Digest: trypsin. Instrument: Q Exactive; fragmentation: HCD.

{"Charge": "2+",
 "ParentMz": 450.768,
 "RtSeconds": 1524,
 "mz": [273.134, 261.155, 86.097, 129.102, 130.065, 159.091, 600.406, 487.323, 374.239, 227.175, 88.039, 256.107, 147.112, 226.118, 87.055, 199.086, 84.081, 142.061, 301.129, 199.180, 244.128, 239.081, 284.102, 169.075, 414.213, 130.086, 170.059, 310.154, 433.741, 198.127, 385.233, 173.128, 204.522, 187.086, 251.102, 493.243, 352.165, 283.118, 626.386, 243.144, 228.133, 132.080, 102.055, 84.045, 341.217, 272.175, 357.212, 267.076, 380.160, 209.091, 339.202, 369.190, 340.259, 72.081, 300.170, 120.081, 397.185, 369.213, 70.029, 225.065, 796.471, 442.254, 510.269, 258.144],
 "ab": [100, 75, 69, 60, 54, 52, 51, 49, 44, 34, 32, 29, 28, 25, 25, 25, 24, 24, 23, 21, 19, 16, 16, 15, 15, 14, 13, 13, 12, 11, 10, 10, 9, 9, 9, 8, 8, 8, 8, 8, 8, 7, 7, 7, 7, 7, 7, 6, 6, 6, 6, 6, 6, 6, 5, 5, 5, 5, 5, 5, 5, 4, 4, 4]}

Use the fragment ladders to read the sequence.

From precursor m/z 450.768 and charge 2+, the neutral mass comes to 899.521 Da.

With water plus a proton (19.018) as the starting point, the y ladder from the C-terminus reads:
y1 147.112: +128.094 = K
y2 261.155: +114.043 = N
y3 374.239: +113.084 = L/I
y4 487.323: +113.084 = L/I
y5 600.406: +113.083 = L/I
Final y -> MH+: 300.12 = a mass that would fit H + Y, or N + W

Stepping through the b ions from the N-terminus, beginning from a proton (1.007):
b2 301.129: +300.122 = a mass that would fit H + Y, or N + W
b3 414.213: +113.084 = L/I

Sequence with mass gaps: (300.122 Da)LLLNK. Mass does not tell L from I, so L stands for either.

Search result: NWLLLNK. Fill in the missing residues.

300.122 = NW (calculated 300.122)
The peptide's calculated mass is 899.523 Da.

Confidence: 0.99
Fragment annotation: 84.081 = imm(K-NH3), 86.097 = imm(L/I), 87.055 = a1, 129.102 = y1-H2O, 130.086 = y1-NH3, 147.112 = y1, 159.091 = imm(W), 199.180 = int(LL-CO), 227.175 = int(LL), 228.133 = int(LN), 243.144 = y2-H2O, 244.128 = y2-NH3, 261.155 = y2, 272.175 = int(WL-CO), 273.134 = a2, 283.118 = b2-H2O, 284.102 = b2-NH3, 300.170 = int(WL), 301.129 = b2, 340.259 = int(LLL), 341.217 = int(LLN), 357.212 = y3-NH3, 374.239 = y3, 385.233 = y6-NH3++, 397.185 = b3-NH3, 414.213 = b3, 442.254 = prec-NH3++, 487.323 = y4, 510.269 = b4-NH3, 600.406 = y5